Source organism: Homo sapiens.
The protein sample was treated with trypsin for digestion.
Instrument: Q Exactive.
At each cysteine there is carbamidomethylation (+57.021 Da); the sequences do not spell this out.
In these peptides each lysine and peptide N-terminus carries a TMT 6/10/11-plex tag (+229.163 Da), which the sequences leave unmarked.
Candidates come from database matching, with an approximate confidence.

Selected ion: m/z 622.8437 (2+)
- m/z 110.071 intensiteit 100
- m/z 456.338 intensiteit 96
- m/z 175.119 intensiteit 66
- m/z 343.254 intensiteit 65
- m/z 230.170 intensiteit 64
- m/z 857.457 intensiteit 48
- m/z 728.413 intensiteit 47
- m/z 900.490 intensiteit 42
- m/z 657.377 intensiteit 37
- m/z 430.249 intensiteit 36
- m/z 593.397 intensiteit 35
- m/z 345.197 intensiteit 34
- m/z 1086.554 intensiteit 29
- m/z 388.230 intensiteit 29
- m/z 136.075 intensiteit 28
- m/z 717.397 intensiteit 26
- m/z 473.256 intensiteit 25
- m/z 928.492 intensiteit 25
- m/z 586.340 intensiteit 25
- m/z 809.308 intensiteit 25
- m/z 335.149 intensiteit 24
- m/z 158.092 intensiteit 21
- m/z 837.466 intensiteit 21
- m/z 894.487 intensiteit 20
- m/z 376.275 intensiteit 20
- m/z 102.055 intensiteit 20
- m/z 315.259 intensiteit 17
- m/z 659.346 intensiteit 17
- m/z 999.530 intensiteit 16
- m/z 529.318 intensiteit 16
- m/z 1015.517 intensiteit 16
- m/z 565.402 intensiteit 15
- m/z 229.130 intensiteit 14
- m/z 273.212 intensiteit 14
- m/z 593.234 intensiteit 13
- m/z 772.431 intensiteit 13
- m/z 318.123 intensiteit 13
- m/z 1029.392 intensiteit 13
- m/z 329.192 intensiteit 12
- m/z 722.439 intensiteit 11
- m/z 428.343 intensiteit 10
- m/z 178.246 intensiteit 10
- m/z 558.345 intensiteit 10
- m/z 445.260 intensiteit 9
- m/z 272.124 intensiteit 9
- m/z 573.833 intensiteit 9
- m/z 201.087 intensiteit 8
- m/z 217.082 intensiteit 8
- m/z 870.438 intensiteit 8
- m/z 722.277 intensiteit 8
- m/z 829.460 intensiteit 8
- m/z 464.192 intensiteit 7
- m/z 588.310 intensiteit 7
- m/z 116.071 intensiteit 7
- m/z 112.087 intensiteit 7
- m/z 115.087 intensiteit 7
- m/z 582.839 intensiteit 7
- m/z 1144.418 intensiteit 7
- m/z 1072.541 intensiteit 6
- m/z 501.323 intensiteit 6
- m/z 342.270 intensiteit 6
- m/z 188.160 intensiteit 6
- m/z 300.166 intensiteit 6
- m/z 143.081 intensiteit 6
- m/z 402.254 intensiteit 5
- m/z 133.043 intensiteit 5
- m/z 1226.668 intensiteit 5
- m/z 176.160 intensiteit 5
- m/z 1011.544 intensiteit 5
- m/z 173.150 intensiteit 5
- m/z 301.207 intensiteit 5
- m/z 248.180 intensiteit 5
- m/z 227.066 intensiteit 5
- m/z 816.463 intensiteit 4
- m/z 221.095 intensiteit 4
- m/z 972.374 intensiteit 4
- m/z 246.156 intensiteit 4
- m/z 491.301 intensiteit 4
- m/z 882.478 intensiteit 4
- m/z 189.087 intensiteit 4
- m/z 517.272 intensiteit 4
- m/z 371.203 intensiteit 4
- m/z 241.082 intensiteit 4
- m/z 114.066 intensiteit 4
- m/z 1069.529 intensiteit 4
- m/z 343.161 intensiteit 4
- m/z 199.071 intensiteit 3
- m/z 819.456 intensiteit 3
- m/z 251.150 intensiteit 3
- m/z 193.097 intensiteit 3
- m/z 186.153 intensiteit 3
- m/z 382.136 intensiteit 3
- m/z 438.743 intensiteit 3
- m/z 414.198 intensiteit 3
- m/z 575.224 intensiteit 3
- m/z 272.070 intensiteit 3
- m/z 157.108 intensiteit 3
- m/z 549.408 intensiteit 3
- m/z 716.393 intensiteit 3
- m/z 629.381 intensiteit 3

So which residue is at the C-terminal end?
Arginine, i.e. R.

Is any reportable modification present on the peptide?
Nope.

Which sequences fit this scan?
DQLAAEAAAR
Match probability: 99%
Could also be: none found

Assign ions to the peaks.
102.055 E immonium, 112.087 R-NH3 immonium, 157.108 y1-H2O, 158.092 y1-NH3, 175.119 y1, 229.130 y2-NH3, 230.170 whole tag, 246.156 y2, 272.124 internal AAE, 300.166 y3-NH3, 343.161 internal AAEA, 345.197 b1, 371.203 y4-NH3, 388.230 y4, 445.260 a2, 473.256 b2, 517.272 y5, 558.345 a3, 586.340 b3, 588.310 y6, 629.381 a4, 657.377 b4, 659.346 y7, 728.413 b5, 772.431 y8, 829.460 a6, 857.457 b6, 882.478 y9-H2O, 900.490 y9, 928.492 b7, 999.530 b8

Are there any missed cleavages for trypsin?
There are none.